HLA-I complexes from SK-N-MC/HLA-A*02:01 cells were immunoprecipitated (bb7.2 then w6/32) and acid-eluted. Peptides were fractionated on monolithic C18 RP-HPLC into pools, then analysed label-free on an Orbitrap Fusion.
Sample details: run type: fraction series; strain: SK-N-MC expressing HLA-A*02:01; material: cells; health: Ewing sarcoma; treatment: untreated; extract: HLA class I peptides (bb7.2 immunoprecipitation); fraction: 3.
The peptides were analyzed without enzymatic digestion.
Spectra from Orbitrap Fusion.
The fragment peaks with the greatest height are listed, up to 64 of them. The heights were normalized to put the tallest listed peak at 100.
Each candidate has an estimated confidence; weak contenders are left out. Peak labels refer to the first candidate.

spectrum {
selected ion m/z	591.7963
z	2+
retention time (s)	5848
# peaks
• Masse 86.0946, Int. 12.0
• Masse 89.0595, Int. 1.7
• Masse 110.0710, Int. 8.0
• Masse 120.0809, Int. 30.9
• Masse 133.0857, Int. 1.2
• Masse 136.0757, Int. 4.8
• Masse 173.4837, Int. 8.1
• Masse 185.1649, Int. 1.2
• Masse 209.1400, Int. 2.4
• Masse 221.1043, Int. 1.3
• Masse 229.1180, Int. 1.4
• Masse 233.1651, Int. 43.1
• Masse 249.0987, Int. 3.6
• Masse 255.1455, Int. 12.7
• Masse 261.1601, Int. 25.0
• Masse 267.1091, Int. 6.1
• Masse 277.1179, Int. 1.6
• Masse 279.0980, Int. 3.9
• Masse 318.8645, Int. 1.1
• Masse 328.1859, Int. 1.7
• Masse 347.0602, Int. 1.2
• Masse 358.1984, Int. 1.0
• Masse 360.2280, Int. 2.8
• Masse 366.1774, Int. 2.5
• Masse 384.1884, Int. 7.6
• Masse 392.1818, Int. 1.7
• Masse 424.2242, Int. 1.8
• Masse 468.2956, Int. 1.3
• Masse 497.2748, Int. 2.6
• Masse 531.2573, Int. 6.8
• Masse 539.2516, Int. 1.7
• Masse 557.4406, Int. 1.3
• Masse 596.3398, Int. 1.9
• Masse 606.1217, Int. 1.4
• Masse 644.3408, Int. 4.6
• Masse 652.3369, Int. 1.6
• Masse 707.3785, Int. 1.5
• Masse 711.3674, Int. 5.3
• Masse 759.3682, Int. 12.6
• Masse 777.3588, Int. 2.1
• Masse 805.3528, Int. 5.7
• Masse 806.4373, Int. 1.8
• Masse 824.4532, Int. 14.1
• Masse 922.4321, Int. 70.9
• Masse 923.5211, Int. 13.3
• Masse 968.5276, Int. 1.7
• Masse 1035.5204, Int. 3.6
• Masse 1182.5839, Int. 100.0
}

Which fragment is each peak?
y2 +HV at 255.1455, y3 +E at 384.1884, y4 +F at 531.2573, y5 +L at 644.3408, y6 +D at 759.3682, y7 +Y at 922.4321, y8 +I at 1035.5204, b2 +FI at 261.1601, b3 +Y at 424.2242, b4 +D at 539.2516, b5 +L at 652.3369, y3-H2O at 366.1774, a2 at 233.1651, parent at 1182.5839, int DL at 229.1180, int EH-H2O at 249.0987, int EH at 267.1091, int FE at 277.1179, int YD at 279.0980, int IYD at 392.1818, immonium L/I at 86.0946, immonium H at 110.0710, immonium F at 120.0809, immonium Y at 136.0757

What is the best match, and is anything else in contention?
FIYDLFEHV
Confidence: 99%

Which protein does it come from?
Unconventional myosin-X (MYO10, Q9HD67), residues 583 to 591.

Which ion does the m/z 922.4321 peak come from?
The m/z 922.4321 peak is y7, meaning the last 7 residues (YDLFEHV), charge 1+.

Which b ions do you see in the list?
b2, b3, b4 and b5.